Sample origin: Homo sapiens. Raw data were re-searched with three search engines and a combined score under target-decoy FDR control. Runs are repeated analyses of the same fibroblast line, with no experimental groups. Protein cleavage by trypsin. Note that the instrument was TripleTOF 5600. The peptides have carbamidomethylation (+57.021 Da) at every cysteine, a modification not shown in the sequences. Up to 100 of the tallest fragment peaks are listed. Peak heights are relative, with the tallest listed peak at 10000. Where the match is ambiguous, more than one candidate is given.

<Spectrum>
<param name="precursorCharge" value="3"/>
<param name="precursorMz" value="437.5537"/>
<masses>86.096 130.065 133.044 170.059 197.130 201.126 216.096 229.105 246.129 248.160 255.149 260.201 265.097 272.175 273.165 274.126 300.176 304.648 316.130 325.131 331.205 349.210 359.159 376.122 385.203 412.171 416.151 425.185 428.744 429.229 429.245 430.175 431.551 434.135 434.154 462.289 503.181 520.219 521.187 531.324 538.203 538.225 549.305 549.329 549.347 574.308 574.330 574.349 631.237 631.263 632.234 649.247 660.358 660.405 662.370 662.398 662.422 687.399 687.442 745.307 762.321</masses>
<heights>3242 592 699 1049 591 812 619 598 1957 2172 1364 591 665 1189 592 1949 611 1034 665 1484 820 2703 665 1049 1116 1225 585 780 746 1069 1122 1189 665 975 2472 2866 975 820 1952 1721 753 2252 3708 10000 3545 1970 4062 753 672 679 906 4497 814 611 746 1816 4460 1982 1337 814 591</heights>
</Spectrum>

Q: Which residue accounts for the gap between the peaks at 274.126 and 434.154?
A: Peak-to-peak difference 160.028; matches cysteine (C) with carbamidomethylation, residue mass 160.031.

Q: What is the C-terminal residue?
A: K, lysine.

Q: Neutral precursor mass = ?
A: The calculation (m/z − 1.00728) × 3 returns 1309.639 Da.

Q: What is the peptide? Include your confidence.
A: CICSQLSLTTK, almost certain

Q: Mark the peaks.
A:
  86.096 immonium L/I
  133.044 a1+
  201.126 int(LS)
  246.129 a2+
  248.160 y2+
  274.126 b2+
  349.210 y3+
  431.551 parent-H2O+++
  434.154 b3+
  462.289 y4+
  503.181 b4-H2O+
  521.187 b4+
  531.324 y5-H2O+
  549.329 y5+
  631.237 b5-H2O+
  649.247 b5+
  662.398 y6+
  745.307 b6-NH3+
  762.321 b6+

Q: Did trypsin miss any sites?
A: Zero.